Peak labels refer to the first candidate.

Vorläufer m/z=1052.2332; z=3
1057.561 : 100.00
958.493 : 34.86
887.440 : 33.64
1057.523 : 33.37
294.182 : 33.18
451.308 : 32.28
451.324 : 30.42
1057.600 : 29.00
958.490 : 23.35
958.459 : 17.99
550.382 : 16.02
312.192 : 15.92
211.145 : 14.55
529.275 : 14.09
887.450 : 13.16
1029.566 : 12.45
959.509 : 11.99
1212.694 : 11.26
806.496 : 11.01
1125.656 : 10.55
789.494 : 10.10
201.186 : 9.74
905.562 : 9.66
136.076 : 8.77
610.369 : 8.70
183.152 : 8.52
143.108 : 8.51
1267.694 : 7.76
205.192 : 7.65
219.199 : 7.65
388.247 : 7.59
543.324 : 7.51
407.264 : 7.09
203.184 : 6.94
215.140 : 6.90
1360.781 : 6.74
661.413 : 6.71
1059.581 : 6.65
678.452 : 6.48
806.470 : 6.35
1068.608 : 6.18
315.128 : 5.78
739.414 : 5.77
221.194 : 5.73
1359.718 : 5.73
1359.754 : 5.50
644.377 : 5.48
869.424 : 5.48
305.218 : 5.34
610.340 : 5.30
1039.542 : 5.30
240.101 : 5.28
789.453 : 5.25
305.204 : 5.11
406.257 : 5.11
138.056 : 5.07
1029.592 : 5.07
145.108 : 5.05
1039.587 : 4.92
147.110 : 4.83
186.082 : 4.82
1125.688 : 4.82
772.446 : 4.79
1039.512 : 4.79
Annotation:
mz,ion
1057.561,b_7
294.182,internal PLT-H2O
451.324,y_1
958.490,b_6
550.382,y_2
312.192,internal PLT
529.275,b_7²⁺
887.450,b_5
1029.566,a_7
1212.694,y_8
806.496,y_4
1125.656,y_7
905.562,y_5
136.076,Imm-Y
1267.694,b_9
543.324,b_2
661.413,y_3-NH3
678.452,y_3
315.128,internal QDA
1359.754,y_9
644.377,b_3
1039.542,b_7-H2O
406.257,b_1
First choice: (+304.21)-THTQDAVPLTLGQEFSGYVQQVK(+304.21)
Confidence: 0.99
Could also be: nothing close
Chemical formula: C127[13C]14H224N36[15N]2O43 | Theoretical neutral mass: 3153.6920 Da | Matched intensity: 47% | Cleavages seen: 15 of 22 | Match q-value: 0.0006 | Protein's organism: Felis catus

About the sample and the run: The sample under study is from Felis catus. Conditions of this sample: time: 7 days post-infection. Proteins were subjected to digestion with trypsin. Mass spectrometer: TripleTOF 5600.